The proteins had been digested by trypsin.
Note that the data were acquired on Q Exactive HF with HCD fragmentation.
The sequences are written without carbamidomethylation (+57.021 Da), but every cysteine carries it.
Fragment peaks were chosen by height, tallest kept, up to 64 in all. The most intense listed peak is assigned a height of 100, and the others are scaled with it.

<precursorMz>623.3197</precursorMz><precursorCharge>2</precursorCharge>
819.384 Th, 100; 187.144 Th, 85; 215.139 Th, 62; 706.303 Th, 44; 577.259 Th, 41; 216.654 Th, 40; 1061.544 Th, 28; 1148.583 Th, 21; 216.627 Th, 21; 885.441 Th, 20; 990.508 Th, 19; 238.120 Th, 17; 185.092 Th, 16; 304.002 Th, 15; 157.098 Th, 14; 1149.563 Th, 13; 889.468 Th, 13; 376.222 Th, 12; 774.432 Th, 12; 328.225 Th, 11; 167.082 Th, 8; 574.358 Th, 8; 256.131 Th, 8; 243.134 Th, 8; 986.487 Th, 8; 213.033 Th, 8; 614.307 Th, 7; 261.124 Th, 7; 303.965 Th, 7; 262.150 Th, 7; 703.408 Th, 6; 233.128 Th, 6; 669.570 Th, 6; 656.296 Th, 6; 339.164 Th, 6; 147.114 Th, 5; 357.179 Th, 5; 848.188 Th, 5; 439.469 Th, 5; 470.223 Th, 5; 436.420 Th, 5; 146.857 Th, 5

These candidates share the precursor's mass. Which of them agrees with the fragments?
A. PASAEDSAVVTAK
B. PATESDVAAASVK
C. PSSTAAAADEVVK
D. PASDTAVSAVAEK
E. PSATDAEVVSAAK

Final answer: E, PSATDAEVVSAAK.

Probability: 99%
Assignments:
- 1061.544: y11
- 1148.583: y12
- 990.508: y10
- 238.120: b3-H2O
- 185.092: b2
- 157.098: a2
- 889.468: y9
- 376.222: y4
- 774.432: y8
- 167.082: b2-H2O
- 574.358: y6
- 256.131: b3
- 703.408: y7
- 339.164: b4-H2O
- 147.114: y1
- 357.179: b4